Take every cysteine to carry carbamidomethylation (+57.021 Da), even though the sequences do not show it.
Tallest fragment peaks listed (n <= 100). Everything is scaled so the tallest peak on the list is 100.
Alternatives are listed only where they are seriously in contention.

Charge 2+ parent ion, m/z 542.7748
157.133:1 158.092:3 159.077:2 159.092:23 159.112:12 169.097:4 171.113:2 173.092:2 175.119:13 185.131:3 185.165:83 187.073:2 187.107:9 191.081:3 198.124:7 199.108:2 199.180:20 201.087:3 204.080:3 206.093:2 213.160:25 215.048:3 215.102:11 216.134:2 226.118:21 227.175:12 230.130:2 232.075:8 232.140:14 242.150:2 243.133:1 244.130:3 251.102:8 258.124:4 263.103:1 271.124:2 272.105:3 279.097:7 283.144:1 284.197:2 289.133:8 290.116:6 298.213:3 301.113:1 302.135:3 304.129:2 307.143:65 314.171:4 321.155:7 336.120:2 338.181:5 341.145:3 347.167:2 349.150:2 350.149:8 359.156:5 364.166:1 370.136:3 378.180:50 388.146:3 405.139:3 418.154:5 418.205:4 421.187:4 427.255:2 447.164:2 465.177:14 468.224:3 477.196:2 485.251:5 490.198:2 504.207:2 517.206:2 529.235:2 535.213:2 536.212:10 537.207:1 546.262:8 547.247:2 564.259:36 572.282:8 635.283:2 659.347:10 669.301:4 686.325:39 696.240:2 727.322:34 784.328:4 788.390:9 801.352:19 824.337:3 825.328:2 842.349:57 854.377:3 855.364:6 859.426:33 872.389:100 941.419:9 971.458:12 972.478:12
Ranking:
1. LVADNSFYR - 0.99
Chemical formula: C49H73N13O15
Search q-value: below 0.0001
Protein: TRAP transporter solute receptor, TAXI family (SPO2187, Q5LRE3)
Position in protein: 236-244
Organism: Ruegeria pomeroyi
Labelled peaks: y1 (175.12), y2 (338.18), y3 (485.25), y4 (572.28), y5 (686.33), y6 (801.35), y7 (872.39), y8 (971.46), b2 (213.16), b3 (284.20), y1-NH3 (158.09), y2-NH3 (321.16), y3-NH3 (468.22), y5-NH3 (669.30), y6-NH3 (784.33), y7-H2O (854.38), y7-NH3 (855.36), a2 (185.17), int(ADN) (301.11), int(NSF) (349.15), int(ADNS) (388.15)
Further peaks fit a co-eluting peptide: GSVDYWACK [z=2] - b3 (244.13), y2 (307.14), b4 (359.16), y3 (378.18), y4 (564.26), y5 (727.32), y6 (842.35), y7 (941.42)

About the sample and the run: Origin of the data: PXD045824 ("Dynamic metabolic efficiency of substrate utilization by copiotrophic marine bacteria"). Species listed for the study: Alteromonas macleodii and Ruegeria pomeroyi DSS-3. Protease for the digest: trypsin. Data were collected on Orbitrap Fusion.